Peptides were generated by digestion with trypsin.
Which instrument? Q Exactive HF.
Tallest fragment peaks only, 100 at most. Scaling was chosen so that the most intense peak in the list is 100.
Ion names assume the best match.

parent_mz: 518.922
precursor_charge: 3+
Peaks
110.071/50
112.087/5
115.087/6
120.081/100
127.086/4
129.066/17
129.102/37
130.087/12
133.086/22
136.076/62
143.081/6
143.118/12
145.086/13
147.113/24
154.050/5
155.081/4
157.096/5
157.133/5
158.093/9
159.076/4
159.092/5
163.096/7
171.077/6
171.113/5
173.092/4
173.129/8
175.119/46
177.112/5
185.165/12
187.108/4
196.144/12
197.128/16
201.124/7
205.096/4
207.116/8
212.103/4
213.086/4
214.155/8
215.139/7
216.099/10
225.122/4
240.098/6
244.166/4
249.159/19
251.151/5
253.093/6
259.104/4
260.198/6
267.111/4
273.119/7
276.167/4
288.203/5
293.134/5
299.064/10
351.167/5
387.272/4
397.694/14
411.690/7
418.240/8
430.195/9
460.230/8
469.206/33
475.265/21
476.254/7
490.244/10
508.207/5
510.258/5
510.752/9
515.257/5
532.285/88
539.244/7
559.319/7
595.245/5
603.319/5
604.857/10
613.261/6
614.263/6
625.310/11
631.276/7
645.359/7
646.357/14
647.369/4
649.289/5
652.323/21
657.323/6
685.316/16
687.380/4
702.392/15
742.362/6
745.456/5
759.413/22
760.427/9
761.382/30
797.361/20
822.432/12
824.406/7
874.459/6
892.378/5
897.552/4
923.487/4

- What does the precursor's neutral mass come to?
  With 1.00728 as the proton mass, (m/z − 1.00728) × 3 = 1553.744 Da.

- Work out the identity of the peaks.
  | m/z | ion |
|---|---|
| 175.12 | y1 +R |
| 418.24 | y4 +GSV |
| 475.27 | y5 +G |
| 532.29 | y6 +G |
| 702.39 | y8 +GL |
| 759.41 | y9 +G |
| 216.10 | b2 +QS |
| 649.29 | b7 |
| 158.09 | y1-17 |
| 515.26 | y6-17 |
| 631.28 | b7-18 |
| 892.38 | b10-18 |
| 259.10 | GGGS internal |
| 112.09 | Imm-R-17 |
| 120.08 | Imm-F |

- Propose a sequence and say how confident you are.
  {"QSSATSSFGGLGGGSVR": "99%"}

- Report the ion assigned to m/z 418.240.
  m/z 418.240 = y4; the last 4 residues (GSVR), charge 1+.

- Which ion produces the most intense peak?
  m/z 120.081, ion Imm-F, the immonium ion of phenylalanine.